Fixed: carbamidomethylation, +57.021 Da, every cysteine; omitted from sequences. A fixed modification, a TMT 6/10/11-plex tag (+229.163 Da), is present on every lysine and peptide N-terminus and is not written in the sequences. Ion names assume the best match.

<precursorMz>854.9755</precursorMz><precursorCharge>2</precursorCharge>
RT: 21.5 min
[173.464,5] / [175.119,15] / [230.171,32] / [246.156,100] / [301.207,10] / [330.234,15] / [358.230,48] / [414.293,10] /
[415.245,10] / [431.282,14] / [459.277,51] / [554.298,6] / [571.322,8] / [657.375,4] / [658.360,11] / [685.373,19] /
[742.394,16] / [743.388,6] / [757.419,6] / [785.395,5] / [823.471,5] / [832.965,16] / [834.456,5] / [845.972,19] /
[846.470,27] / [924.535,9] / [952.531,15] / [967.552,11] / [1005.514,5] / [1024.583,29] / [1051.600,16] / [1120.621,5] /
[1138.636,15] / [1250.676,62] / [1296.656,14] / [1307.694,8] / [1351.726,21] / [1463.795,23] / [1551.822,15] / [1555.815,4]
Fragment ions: y1 at 175.119; y2 at 246.156; y5 at 571.322; y7 at 757.419; y9 at 967.552; y10 at 1024.583; y12 at 1250.676; y13 at 1351.726; b1 at 358.230; b2 at 459.277; b4 at 685.373; b5 at 742.394; b7 at 952.531; b8 at 1051.600; b9 at 1138.636; b12 at 1463.795; y5-17 at 554.298; b9-18 at 1120.621; a1 at 330.234; a2 at 431.282; a4 at 657.375; a7 at 924.535; precursor-18^2+ at 845.972; precursor-17^2+ at 846.470; whole tag at 230.171
Peptide candidates: {"QTPEGPIVSPLDAR": "confident"}
PTMs: only the fixed ones | Molecular formula: C72[13C]4H126N19[15N]O24 | Theoretical neutral mass: 1707.9358 Da | Precursor error: +0.4 ppm | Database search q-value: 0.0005 | Taxon: Chlamydomonas reinhardtii | Measured neutral mass: 1707.936 Da | Stretches of unproven order: P3-E4, P6-I7, P10-D12

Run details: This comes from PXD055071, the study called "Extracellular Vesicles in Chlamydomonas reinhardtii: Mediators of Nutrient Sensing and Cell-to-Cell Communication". The analysed material came from Chlamydomonas reinhardtii. Protease for the digest: trypsin. The instrument in this experiment was Orbitrap Fusion; ions were fragmented by HCD.